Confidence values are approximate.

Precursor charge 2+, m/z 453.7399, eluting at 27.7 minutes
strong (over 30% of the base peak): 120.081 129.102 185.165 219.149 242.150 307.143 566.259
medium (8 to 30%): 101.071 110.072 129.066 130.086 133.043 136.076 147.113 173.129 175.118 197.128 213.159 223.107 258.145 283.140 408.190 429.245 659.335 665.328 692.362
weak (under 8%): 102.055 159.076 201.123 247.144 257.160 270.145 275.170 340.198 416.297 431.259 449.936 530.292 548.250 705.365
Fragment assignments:
| m/z | ion |
|---|---|
| 101.071 | a2 |
| 129.066 | b2 |
| 129.102 | y1-18 |
| 130.086 | y1-17 |
| 133.043 | Imm-C(cam) |
| 147.113 | y1 |
| 242.150 | b3 |
| 258.145 | internal VGT |
| 307.143 | y2 |
| 408.190 | y3 |
| 548.250 | y5-18 |
| 566.259 | y5 |
| 665.328 | y6 |
Sequence: GALVGTTC(cam)K
Certainty: firm
PTMs: carbamidomethylation on C8 | Formula: C37H67N11O13S | Cleavages seen: 6 of 8 | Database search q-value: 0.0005 | Protein match: Coronin (CORO7, F7ALQ9) | Location: 180-188 | Peptide ends: one end was not made by the enzyme | Order taken from the database: G1-A2, G5-T6

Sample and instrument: Derived from Equus caballus. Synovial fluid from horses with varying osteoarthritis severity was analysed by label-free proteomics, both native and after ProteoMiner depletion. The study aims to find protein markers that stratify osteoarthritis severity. The protein sample was treated with trypsin for digestion. Instrument = Q Exactive.